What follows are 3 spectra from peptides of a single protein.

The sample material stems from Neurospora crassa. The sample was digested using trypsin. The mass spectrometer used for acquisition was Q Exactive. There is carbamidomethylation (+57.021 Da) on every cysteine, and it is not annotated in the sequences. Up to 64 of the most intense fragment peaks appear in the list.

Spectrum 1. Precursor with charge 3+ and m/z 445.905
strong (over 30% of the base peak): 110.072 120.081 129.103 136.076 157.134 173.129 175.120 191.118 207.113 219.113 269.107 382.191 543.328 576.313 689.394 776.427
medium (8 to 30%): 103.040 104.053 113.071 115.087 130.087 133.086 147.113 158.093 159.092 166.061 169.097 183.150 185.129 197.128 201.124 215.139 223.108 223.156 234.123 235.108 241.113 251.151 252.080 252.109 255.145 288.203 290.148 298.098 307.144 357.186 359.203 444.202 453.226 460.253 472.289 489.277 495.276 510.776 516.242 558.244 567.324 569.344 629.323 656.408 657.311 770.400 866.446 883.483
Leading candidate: AIMHLLVNHCK - secure, 99%
Annotation: 110.072 (immonium H); 157.134 (a2); 129.103 (y1-18); 382.191 (int. IMH); 307.144 (y2); 147.113 (y1); 185.129 (b2); 883.483 (y7); 770.400 (y6); 130.087 (y1-17); 444.202 (y3); 558.244 (y4); 453.226 (b4); 104.053 (immonium M); 657.311 (y5); 866.446 (y7-17); 495.276 (int. IMHL); 510.776 (y8^2+)

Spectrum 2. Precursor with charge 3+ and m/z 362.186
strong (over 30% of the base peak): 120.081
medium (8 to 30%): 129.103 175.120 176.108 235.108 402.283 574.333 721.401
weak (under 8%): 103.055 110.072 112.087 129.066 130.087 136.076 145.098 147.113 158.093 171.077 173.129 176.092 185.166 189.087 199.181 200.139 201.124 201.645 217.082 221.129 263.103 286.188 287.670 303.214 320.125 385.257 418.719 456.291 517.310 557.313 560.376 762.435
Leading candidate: FTDFGDVKR - secure, 99%
Annotation: 120.081 (immonium F); 574.333 (y5); 175.120 (y1); 235.108 (int. DF-28); 402.283 (y3); 721.401 (y6); 303.214 (y2); 201.645 (y3^2+); 517.310 (y4); 221.129 (a2); 189.087 (int. TD-28); 286.188 (y2-17); 287.670 (y5^2+); 217.082 (int. TD); 263.103 (int. DF); 158.093 (y1-17); 320.125 (int. DFG); 418.719 (y7^2+); 385.257 (y3-17); 112.087 (immonium R-17)

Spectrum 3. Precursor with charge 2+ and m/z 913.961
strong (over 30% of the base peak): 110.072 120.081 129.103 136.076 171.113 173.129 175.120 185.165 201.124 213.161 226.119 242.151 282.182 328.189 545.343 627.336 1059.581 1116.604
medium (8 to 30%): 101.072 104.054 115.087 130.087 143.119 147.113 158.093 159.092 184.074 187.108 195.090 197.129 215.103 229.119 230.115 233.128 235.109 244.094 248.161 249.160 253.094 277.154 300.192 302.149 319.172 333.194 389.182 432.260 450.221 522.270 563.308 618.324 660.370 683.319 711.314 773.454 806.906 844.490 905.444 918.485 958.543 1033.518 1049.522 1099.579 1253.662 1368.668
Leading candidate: VDLMDHGTNALDILSGR - secure, 99%
Annotation: 1116.604 (y11); 110.072 (immonium H); 545.343 (y5); 173.129 (int. LS-28); 201.124 (int. LS); 627.336 (y12^2+); 1059.581 (y10); 175.120 (y1); 328.189 (b3); 253.094 (int. DH); 432.260 (y4); 319.172 (y3); 1253.662 (y12); 958.543 (y9); 660.370 (y6); 215.103 (b2); 195.090 (int. HG); 844.490 (y8); 773.454 (y7); 302.149 (y3-17); 683.319 (a6); 229.119 (int. DL); 300.192 (a3); 187.108 (a2); 158.093 (y1-17); 711.314 (b6); 905.444 (parent-17^2+); 1099.579 (y11-17); 618.324 (y12-18^2+); 104.054 (immonium M); 806.906 (y15^2+)

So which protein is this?
dynamin GTPase (NCU09808, Q7SDJ3).

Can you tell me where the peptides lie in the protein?
FTDFGDVKR (111-119), VDLMDHGTNALDILSGR (227-243), AIMHLLVNHCK (739-749).

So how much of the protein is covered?
The peptides include 37 of the 801 residues of the protein (5%).